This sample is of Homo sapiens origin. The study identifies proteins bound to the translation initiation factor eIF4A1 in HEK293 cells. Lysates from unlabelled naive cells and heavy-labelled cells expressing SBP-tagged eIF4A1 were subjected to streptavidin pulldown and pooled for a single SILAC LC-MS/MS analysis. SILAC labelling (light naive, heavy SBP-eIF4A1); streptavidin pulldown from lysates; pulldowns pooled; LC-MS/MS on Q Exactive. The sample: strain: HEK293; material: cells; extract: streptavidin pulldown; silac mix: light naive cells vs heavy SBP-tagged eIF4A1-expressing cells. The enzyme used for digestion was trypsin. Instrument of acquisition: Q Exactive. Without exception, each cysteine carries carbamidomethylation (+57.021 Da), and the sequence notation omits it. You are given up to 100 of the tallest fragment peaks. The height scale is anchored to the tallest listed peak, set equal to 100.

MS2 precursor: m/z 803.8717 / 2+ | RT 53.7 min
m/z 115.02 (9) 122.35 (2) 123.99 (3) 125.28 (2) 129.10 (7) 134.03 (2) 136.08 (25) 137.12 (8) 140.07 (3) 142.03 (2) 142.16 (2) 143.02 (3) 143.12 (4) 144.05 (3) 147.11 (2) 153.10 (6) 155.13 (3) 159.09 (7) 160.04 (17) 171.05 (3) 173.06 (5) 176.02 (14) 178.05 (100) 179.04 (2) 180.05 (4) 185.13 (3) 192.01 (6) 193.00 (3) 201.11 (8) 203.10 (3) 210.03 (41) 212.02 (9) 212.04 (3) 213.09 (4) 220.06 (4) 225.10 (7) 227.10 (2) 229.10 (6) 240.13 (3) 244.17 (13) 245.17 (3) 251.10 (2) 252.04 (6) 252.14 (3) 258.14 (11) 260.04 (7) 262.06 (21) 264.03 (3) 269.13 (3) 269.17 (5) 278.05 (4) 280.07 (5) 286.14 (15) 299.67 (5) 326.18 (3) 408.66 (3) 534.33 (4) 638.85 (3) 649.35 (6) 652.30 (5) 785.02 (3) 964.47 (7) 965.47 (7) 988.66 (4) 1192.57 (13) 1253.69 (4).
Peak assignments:
y1	155.13
y2	269.17
y4	534.33
y5	649.35
y7	964.47
y9	1192.57
b2	173.06
b3	286.14
y1-H2O	137.12
y2-NH3	252.14
y10-H2O(2+)	652.30
a3	258.14
W immonium	159.09
y7 isotope	965.47
Proposed sequence: DGIEPMWEDEK[+8.0142]NK[+8.0142] [confident]
Chemical formula: C56[13C]12H103N13[15N]4O25S | Mass error: -1.7 ppm | Bonds covered: 8 of 12 | Source protein: Eukaryotic translation initiation factor 4E (EIF4E, P06730) | Protein positions: 96-108